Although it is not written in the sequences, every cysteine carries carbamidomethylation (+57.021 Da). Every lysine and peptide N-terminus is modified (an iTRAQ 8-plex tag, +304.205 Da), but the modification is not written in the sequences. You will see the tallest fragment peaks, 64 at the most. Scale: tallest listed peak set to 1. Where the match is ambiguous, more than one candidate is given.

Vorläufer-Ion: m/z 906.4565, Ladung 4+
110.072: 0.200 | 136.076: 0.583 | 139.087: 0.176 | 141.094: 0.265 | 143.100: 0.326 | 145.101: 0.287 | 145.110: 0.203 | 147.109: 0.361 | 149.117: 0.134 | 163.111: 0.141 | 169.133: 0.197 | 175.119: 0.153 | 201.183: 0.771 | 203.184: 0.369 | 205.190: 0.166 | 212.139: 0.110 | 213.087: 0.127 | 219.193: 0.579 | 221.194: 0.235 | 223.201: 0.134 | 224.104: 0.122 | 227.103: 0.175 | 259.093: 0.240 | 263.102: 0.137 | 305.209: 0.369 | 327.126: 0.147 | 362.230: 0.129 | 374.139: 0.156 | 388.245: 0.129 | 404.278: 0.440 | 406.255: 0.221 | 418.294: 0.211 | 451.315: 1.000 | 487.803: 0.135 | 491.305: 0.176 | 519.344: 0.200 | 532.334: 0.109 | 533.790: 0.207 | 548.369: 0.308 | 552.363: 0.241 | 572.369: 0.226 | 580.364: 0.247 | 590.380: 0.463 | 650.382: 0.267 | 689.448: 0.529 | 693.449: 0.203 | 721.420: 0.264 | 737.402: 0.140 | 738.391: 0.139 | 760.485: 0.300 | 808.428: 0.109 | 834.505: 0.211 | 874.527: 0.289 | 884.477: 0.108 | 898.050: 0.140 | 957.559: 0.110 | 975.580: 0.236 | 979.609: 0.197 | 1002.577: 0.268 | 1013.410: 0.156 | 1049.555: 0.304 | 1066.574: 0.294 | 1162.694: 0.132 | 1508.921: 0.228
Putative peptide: VSVVANTPSGPVEAFDFDEYQPEM(+15.99)LEK
Estimated probability: 0.90
Modified residues: oxidation on M24 | Chemical formula: C148[13C]14H248N36[15N]2O53S | Precursor mass error: -1.1 ppm | Backbone bonds with an ion: 11 of 26 | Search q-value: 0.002 | Source protein: Collagen alpha-3(VI) chain (COL6A3, P12111) | Protein's organism: Homo sapiens | Precursor neutral mass: 3621.797 Da
Ion assignments:
| m/z | ion |
|---|---|
| 451.315 | y1 |
| 580.364 | y2 |
| 693.449 | y3 |
| 1066.574 | y6 |
| 533.790 | y6++ |
| 404.278 | b1 |
| 491.305 | b2 |
| 590.380 | b3 |
| 689.448 | b4 |
| 760.485 | b5 |
| 874.527 | b6 |
| 975.580 | b7 |
| 1002.577 | y6-CH4SO |
| 1049.555 | y6-NH3 |
| 572.369 | b3-H2O |
| 957.559 | b7-H2O |
| 374.139 | int(PEM(+15.99)) |
| 136.076 | imm Y |
| 305.209 | tag ion |
Another precursor seems to contribute: TLMALGSLAVTK, charge 2, m/z 907.06; its peaks: b2 519.344, y2 552.363, b3 650.382, b4 721.420, b5 834.505, y7 979.609

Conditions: organism=Homo sapiens. The sample: material: uterosacral ligament connective tissue. The peptides come from proteins digested with trypsin. Instrument = Q Exactive.